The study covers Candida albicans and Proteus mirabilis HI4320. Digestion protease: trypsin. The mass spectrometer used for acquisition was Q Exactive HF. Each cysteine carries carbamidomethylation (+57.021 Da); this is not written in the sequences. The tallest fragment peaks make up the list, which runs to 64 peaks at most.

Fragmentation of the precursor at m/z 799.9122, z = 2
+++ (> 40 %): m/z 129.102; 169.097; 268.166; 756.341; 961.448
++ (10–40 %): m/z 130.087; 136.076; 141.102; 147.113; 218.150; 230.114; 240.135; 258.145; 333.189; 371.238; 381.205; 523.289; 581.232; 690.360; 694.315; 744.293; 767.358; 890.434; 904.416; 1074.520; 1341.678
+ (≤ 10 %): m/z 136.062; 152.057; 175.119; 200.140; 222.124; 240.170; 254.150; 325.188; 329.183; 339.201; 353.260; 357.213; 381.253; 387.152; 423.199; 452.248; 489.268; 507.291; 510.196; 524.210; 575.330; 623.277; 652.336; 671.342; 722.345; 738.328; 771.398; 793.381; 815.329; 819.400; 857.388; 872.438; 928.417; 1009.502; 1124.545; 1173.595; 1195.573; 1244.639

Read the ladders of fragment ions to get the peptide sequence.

The neutral mass is 1597.810 Da for the 2+ precursor at m/z 799.9122.

y ladder, starting at 19.018 for water plus a proton, read from the C-terminus:
y1 147.113: +128.095 = K
y2 218.150: +71.037 = A
y4 452.248: +234.098 = a gap that may be A + Y, or F + S, or H + P (this step gives no order)
y5 523.289: +71.041 = A
y6 652.336: +129.047 = E
y7 767.358: +115.022 = D
y8 904.416: +137.058 = H
y9 961.448: +57.032 = G
y10 1074.520: +113.072 = L/I
y11 1173.595: +99.075 = V
y12 1244.639: +71.044 = A
y13 1341.678: +97.039 = P
Remaining mass between the last y ion and MH+: 257.14 = a gap that may be E + K, or R + T (this step gives no order)

Partial sequence: <257.14>PAVLGHDEA<234.098>AK. Each L may be isoleucine.

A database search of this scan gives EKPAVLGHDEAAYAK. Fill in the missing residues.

EK accounts for the 257.14 gap (calc. 257.138).
AY accounts for the 234.098 gap (calc. 234.100).
Calculated mass 1597.810 Da; observed 1597.810 Da.

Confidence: 0.99
Ions assigned: y1-H2O (129.102), PAV internal (268.166), y9 (961.448), b2-H2O (240.135), y2 (218.150), y1 (147.113), y10 (1074.520), Y immonium (136.076), y13 (1341.678), y1-NH3 (130.087), b2 (258.145), y8 (904.416), y7 (767.358), y5 (523.289), y13^2 (671.342), y4 (452.248), y11 (1173.595), y6 (652.336), b7-H2O^2 (339.201), PAVL internal (381.253), PAVLGH internal (575.330), y12 (1244.639), LGHD internal (423.199), y2-H2O (200.140), b5-H2O (507.291), DEAA internal (387.152)